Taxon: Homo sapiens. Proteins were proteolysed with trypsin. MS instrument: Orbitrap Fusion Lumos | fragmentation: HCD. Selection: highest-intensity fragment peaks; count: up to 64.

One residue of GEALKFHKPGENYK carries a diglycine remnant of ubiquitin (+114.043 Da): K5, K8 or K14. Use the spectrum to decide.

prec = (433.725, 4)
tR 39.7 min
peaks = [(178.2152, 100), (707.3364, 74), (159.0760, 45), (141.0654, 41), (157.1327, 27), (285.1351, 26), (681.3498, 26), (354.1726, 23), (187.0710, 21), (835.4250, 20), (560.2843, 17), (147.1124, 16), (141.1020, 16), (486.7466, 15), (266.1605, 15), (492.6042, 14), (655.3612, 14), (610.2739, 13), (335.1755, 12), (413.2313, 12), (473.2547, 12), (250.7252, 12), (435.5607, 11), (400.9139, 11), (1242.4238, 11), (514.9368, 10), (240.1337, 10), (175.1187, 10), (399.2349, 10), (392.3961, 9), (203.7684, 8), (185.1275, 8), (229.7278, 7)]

K5, not K8, is consistent with y8(2+) at 486.7466, y9(2+) at 560.2843 and y7 at 835.4250. Checked against y6(2+) at 354.1726, y6 at 707.3364 and y7 at 835.4250: K5 fits, no fit for K14. The modification is placed on K5, which gives GEALK(+114.04)FHKPGENYK.

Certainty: 0.99
Fragment ions:
m/z 147.1124: y1
m/z 159.0760: a2
m/z 187.0710: b2
m/z 354.1726: y6(2+)
m/z 413.2313: int FHK
m/z 486.7466: y8(2+)
m/z 560.2843: y9(2+)
m/z 610.2739: y5
m/z 655.3612: int K(+114.04)FHK
m/z 681.3498: y10(2+)
m/z 707.3364: y6
m/z 835.4250: y7